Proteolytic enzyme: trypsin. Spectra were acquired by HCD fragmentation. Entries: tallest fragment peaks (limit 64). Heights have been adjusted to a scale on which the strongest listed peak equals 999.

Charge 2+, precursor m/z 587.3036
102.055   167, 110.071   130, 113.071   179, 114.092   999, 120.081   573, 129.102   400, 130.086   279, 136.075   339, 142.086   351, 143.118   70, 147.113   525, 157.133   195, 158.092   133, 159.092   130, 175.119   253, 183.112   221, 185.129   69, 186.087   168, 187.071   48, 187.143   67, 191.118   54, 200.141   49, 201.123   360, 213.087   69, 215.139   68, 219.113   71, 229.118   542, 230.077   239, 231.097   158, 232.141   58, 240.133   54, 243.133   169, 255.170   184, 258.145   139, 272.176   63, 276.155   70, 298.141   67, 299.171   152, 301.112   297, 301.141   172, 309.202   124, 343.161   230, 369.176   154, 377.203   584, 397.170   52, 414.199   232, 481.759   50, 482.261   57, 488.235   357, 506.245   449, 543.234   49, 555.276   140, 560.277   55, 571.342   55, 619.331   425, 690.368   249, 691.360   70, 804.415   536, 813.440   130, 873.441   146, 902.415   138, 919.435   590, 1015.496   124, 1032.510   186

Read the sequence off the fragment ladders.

The uncharged mass of the precursor at m/z 587.3036 (2+) is 1172.593 Da.

Series: y; read from: C-terminus; start: water plus a proton (19.018):
y1 147.113: +128.095 = K
y2 276.155: +129.042 = E
y3 377.203: +101.048 = T
y4 506.245: +129.042 = E
y5 619.331: +113.086 = L/I
y6 690.368: +71.037 = A
y7 804.415: +114.047 = N
y8 919.435: +115.020 = D
y9 1032.510: +113.075 = L/I
Going from the last y ion to the whole peptide (MH+): 141.09 = V with the terminal +42.01

The b-ion series, read from the N-terminus, with a start of 1.007 (one proton):
b1 142.086: +141.079 = V with the terminal +42.01
b2 255.170: +113.084 = L/I
b(n) 555.276: +300.106 = tentatively H + Y, or N + W, order unknown

With a calculated mass of 1172.592 Da, [+42.0106]-VLDNAIETEK is the matched peptide. The mass differences alone cannot distinguish L from I.

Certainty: 99%
Peak annotations:
147.113,y1
276.155,y2
377.203,y3
506.245,y4
619.331,y5
690.368,y6
804.415,y7
919.435,y8
1032.510,y9
142.086,b1
255.170,b2
555.276,b5
129.102,y1-18
130.086,y1-17
258.145,y2-18
488.235,y4-18
902.415,y8-17
1015.496,y9-17
114.092,a1
157.133,internal AI-28
158.092,internal NA-28
185.129,internal AI
186.087,internal NA
201.123,internal LD-28
213.087,internal ET-18
215.139,internal IE-28
229.118,internal LD
230.077,internal DN
231.097,internal ET
243.133,internal IE
299.171,internal NAI
301.112,internal DNA
343.161,internal LDN
414.199,internal LDNA
102.055,immonium E